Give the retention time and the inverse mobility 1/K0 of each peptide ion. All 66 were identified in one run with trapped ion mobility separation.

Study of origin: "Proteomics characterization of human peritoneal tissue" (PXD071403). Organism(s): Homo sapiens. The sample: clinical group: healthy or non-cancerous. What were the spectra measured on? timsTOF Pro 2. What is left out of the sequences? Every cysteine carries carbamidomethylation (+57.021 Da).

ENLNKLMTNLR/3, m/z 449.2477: 19.7 min, 1/K0 0.742
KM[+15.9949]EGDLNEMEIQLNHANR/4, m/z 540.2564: 17.3 min, 1/K0 0.801
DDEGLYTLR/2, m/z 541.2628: 19.5 min, 1/K0 0.848
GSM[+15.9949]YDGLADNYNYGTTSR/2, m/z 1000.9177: 17.4 min, 1/K0 1.099
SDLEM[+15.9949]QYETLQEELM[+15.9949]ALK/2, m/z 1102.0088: 37.5 min, 1/K0 1.166
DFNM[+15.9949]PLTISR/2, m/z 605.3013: 20.4 min, 1/K0 0.883
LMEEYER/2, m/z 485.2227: 10.6 min, 1/K0 0.808
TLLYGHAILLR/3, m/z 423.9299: 23.3 min, 1/K0 0.797
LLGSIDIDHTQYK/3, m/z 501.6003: 19.4 min, 1/K0 0.749
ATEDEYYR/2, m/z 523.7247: 8.7 min, 1/K0 0.848
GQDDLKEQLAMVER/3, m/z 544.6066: 21.4 min, 1/K0 0.786
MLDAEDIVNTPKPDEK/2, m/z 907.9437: 20.1 min, 1/K0 1.096
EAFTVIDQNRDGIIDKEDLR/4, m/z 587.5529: 22.4 min, 1/K0 0.873
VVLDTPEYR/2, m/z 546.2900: 15.2 min, 1/K0 0.876
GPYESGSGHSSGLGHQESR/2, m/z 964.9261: 5.8 min, 1/K0 1.098
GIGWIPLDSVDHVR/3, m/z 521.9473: 29.1 min, 1/K0 0.788
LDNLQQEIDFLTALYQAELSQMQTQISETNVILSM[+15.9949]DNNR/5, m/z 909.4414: 42.0 min, 1/K0 1.062
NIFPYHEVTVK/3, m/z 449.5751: 18.4 min, 1/K0 0.777
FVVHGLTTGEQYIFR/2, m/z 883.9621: 27.6 min, 1/K0 1.107
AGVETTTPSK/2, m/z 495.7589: 5.4 min, 1/K0 0.769
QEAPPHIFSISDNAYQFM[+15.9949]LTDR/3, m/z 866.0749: 30.7 min, 1/K0 0.941
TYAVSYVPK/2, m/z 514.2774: 14.5 min, 1/K0 0.860
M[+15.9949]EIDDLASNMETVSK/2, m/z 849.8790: 23.6 min, 1/K0 1.044
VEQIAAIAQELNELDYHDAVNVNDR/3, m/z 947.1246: 34.3 min, 1/K0 0.968
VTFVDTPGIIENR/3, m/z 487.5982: 24.8 min, 1/K0 0.775
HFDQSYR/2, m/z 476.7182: 6.3 min, 1/K0 0.798
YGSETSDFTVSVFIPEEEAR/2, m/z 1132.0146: 32.9 min, 1/K0 1.169
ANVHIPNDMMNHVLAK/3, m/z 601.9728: 20.3 min, 1/K0 0.862
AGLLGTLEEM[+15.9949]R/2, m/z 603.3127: 24.3 min, 1/K0 0.927
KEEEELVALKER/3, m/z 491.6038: 10.8 min, 1/K0 0.794
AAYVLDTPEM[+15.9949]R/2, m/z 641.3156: 14.9 min, 1/K0 0.897
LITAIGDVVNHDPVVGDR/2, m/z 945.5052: 25.2 min, 1/K0 1.153
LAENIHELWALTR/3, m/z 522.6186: 28.9 min, 1/K0 0.767
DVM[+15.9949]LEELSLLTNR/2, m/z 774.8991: 32.9 min, 1/K0 0.998
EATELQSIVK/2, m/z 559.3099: 17.6 min, 1/K0 0.836
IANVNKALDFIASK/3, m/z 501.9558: 25.3 min, 1/K0 0.726
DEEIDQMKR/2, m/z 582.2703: 8.1 min, 1/K0 0.882
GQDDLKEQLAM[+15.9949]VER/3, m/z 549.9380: 18.2 min, 1/K0 0.772
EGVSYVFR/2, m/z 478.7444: 18.0 min, 1/K0 0.783
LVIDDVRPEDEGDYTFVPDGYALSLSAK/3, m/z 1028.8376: 33.1 min, 1/K0 1.007
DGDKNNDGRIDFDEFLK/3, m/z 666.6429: 27.1 min, 1/K0 0.839
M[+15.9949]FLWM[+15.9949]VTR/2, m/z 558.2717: 26.1 min, 1/K0 0.854
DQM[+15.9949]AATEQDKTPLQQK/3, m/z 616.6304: 7.6 min, 1/K0 0.825
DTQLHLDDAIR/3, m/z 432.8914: 18.8 min, 1/K0 0.737
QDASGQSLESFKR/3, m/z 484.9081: 11.6 min, 1/K0 0.787
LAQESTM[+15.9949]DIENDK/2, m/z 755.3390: 9.6 min, 1/K0 0.982
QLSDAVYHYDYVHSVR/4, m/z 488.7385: 19.0 min, 1/K0 0.819
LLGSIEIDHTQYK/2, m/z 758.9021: 19.9 min, 1/K0 1.044
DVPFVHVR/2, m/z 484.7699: 17.0 min, 1/K0 0.817
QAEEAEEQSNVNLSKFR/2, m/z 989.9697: 15.1 min, 1/K0 1.157
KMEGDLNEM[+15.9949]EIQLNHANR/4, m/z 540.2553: 13.3 min, 1/K0 0.813
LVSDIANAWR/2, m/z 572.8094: 24.3 min, 1/K0 0.839
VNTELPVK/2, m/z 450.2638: 11.1 min, 1/K0 0.754
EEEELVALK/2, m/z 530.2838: 17.1 min, 1/K0 0.866
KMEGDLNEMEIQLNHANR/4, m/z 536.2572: 20.1 min, 1/K0 0.793
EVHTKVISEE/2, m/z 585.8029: 6.9 min, 1/K0 0.852
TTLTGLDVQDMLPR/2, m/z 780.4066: 32.3 min, 1/K0 1.009
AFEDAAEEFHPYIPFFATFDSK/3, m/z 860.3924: 38.8 min, 1/K0 0.910
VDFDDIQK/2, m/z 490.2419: 15.8 min, 1/K0 0.817
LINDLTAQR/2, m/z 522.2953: 13.1 min, 1/K0 0.849
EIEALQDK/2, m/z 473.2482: 9.2 min, 1/K0 0.766
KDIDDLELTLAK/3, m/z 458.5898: 22.7 min, 1/K0 0.763
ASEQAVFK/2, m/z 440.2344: 8.5 min, 1/K0 0.738
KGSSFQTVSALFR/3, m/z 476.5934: 24.9 min, 1/K0 0.774
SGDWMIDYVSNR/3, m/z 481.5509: 29.2 min, 1/K0 0.750
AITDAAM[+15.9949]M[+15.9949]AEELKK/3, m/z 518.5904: 13.7 min, 1/K0 0.768